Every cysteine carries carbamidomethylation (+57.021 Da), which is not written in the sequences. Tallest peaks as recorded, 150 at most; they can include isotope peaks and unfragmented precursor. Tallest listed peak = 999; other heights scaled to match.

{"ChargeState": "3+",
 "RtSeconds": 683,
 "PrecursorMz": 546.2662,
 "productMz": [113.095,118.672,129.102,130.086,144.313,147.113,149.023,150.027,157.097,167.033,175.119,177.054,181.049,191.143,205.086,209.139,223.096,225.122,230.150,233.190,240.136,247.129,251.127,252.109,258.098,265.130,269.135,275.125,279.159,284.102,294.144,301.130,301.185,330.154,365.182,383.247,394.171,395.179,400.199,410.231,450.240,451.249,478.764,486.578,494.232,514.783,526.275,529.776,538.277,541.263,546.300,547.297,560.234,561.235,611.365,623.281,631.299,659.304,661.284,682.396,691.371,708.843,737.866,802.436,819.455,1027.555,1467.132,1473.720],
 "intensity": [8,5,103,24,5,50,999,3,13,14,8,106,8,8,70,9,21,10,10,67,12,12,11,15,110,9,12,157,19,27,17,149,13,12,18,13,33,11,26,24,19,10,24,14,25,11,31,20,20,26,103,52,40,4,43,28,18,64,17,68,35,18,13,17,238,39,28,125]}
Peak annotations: 129.102 is a2 | 130.086 is y1-NH3 | 147.113 is y1 | 157.097 is b2 | 230.150 is y2-CH4SO | 294.144 is y2 | 301.185 is y3-CH4SO | 330.154 is b6 2+ | 365.182 is y3 | 494.232 is y4 | 623.281 is y5 | 659.304 is b6 | 1473.720 is y13-CH4SO
Assignment: VGNNHHVQKEEAM[Oxidation]K
Reliability: strong, 90%
Intensity explained: 15%
Bonds covered: 7 of 13
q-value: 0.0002
Protein: Large ribosomal subunit protein uL5 (G4VMJ5)
Organism: Schistosoma mansoni

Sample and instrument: In terms of species, the sample is from Schistosoma mansoni. Digestion of the proteins employed trypsin.